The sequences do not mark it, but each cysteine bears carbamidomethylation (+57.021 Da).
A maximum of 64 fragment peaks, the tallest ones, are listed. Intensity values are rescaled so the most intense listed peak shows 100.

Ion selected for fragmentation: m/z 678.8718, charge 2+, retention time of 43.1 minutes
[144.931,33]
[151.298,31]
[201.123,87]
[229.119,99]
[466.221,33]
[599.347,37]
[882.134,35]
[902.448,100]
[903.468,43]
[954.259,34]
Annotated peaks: y5 = 599.347, y8 = 902.448, b2 = 229.119, a2 = 201.123
First choice: EVLLTSDEPVVR [strong]
Molecular formula: C59H101N15O21
Theoretical neutral mass: 1355.7296 Da
Mass error: -0.4 ppm
Matched intensity: 61%
Bond coverage: 3 of 11
Taxon: Mycobacterium tuberculosis

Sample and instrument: Sample: Mycobacterium tuberculosis. Experimental condition: material: cells; medium: Middlebrook 7H9 with OADC; extract: whole-cell lysate, in-gel trypsin digest. Digestion of the proteins employed trypsin. Spectrometer: Q Exactive.